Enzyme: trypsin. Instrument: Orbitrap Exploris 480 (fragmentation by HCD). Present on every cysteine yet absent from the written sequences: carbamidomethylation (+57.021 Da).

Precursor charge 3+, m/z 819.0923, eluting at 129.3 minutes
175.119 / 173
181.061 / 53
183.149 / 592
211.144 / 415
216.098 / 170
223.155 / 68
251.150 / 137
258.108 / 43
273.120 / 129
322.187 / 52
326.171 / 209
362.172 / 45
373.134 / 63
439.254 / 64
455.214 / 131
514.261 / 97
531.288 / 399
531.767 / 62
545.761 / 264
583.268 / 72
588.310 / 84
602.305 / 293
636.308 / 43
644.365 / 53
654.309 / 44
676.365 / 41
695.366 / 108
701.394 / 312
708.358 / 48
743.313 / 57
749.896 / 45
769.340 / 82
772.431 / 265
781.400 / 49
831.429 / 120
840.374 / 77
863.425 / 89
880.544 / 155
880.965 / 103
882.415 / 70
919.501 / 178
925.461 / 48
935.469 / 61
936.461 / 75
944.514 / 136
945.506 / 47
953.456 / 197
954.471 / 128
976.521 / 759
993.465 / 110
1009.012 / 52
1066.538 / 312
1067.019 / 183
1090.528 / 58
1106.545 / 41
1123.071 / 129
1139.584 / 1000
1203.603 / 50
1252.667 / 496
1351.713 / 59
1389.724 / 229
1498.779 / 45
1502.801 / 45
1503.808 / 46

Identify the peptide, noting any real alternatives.
LPLDEQADALHLYGFAGLPTASR (prob. 98%)

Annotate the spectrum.
y1 = 175.119; y5 = 531.288; y7 = 701.394; y8 = 772.431; y9 = 919.501; y10 = 976.521; y11 = 1139.584; y12 = 1252.667; y13 = 1389.724; y13^2 = 695.366; y14 = 1502.801; y19^2 = 1009.012; y21^2 = 1123.071; y22^3 = 781.400; b2 = 211.144; b4 = 439.254; b8 = 882.415; b9 = 953.456; b10 = 1066.538; b11 = 1203.603; b11^2 = 602.305; y5-NH3 = 514.261; b18-NH3^2 = 954.471; a2 = 183.149; a9 = 925.461; internal LH-CO = 223.155; internal LH = 251.150; internal EQ = 258.108; internal ALH = 322.187; internal PLD = 326.171; internal DEQ = 373.134; internal PLDE = 455.214; internal PLDEQ = 583.268; internal PLDEQA = 654.309; y14 13C = 1503.808